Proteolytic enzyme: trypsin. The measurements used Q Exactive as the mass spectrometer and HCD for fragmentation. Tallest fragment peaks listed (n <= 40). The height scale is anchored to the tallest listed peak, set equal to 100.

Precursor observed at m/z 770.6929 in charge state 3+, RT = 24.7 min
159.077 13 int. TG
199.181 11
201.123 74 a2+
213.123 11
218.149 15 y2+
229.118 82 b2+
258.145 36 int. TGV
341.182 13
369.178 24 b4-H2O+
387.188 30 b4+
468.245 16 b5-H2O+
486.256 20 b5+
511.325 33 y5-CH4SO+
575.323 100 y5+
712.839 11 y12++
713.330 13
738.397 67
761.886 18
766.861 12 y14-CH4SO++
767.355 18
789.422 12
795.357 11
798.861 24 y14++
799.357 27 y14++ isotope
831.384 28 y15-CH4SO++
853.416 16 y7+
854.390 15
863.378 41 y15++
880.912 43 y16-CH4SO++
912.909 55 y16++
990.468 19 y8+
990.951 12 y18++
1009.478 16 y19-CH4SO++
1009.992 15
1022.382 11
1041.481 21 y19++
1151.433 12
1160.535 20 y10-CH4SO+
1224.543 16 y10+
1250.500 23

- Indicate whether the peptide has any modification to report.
  Yes, it carries oxidation on M13 and oxidation on M18.

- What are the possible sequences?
  1. VETGVVEGDTVSM[+15.9949]HYDPM[+15.9949]IAK [99%]

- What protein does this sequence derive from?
  Methylcrotonoyl-CoA carboxylase subunit alpha, mitochondrial (LOC104216169, A0A1U7VDQ2, Nicotiana sylvestris), residues 407 to 427; number of other genes with the same peptide: 2.

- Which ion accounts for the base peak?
  mz=575.323; ion=y5+; description=the last 5 residues (PMIAK), charge 1+

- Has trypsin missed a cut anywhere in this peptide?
  It has none.